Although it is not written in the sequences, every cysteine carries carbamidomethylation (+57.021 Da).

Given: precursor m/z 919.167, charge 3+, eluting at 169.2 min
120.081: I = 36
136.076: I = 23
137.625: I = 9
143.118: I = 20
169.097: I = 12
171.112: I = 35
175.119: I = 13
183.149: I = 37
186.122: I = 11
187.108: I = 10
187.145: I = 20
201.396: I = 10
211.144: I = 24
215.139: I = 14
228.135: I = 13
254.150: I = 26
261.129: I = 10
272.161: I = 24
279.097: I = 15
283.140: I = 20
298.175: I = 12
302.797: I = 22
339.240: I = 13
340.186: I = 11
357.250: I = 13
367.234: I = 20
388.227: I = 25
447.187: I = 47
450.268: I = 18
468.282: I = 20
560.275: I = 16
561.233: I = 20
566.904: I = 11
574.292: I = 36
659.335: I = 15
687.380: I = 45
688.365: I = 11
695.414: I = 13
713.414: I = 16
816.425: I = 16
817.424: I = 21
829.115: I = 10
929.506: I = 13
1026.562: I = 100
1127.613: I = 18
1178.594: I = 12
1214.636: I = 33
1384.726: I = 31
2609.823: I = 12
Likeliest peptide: VATITLNPAYDLVGLSTPIELGEVNR
Confidence in the match: 99%
Also possible: n/a
PTMs: none | Calculated monoisotopic mass: 2754.4804 Da | Share of listed intensity explained: 73% | Protein match: Phosphofructokinase (fruK, B4F1M5) | Residues: 5-30 | Residues whose order the peaks leave open: V1-A2, I4-N7, P8-V13, G14-L15, G22-E23, V24-N25
Interpreted peaks: 136.076 (immonium Y) | 143.118 (a2) | 169.097 (PA internal) | 171.112 (b2) | 175.119 (y1) | 183.149 (PI-CO internal) | 187.145 (TI-CO internal) | 211.144 (PI internal) | 215.139 (TI internal) | 228.135 (LN internal) | 254.150 (b3-H2O) | 272.161 (b3) | 279.097 (YD internal) | 283.140 (NPA internal) | 340.186 (PIE internal) | 367.234 (b4-H2O) | 388.227 (y3) | 447.187 (PAYD internal) | 468.282 (b5-H2O) | 560.275 (PAYDL internal) | 574.292 (y5) | 687.380 (y6) | 695.414 (b7-H2O) | 713.414 (b7) | 816.425 (y7) | 929.506 (y8) | 1026.562 (y9) | 1127.613 (y10) | 1214.636 (y11) | 1384.726 (y13)

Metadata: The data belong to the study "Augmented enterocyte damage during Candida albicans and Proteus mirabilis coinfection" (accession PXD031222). Organisms in this study: Candida albicans and Proteus mirabilis HI4320. The digest was prepared with trypsin. Measurements were performed with Q Exactive HF as the instrument.